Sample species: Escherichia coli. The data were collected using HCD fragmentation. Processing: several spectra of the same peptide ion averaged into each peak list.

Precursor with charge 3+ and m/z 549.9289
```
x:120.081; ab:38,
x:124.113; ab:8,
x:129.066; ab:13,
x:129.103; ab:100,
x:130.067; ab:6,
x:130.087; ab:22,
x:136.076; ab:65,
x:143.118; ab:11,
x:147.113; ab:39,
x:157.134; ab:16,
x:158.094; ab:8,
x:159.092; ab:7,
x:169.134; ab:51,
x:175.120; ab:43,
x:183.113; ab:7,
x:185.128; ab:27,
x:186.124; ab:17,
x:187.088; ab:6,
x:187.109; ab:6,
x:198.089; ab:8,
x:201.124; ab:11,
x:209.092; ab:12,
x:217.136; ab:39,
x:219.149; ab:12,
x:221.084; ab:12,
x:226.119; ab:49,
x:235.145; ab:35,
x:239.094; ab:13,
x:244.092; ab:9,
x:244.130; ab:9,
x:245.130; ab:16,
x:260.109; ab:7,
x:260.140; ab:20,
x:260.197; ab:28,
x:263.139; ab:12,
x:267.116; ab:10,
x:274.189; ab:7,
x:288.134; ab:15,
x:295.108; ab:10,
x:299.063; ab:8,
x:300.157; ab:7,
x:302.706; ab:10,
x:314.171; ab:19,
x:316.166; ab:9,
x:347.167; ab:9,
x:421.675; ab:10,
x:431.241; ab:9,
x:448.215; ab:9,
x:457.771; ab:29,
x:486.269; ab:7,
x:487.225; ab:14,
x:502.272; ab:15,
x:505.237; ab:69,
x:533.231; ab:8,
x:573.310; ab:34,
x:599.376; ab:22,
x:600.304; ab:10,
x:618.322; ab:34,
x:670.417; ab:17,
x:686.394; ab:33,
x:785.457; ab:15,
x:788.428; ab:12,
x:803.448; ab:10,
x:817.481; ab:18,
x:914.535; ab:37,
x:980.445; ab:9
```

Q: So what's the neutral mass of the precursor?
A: By the relation M = (m/z − 1.00728) × 3, M is 1646.765 Da.

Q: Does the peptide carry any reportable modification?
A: Nope.

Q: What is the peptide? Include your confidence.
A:
#1 TWDQNNTGLIGTGDR: 0.99

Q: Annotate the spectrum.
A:
ion	m/z
y_1-17	158.094
imm(W)	159.092
y_1	175.120
a_2	260.140
b_2	288.134
y_3	347.167
y_4	448.215
y_5-18	487.225
y_5	505.237
y_6-18	600.304
y_6	618.322
y_8	788.428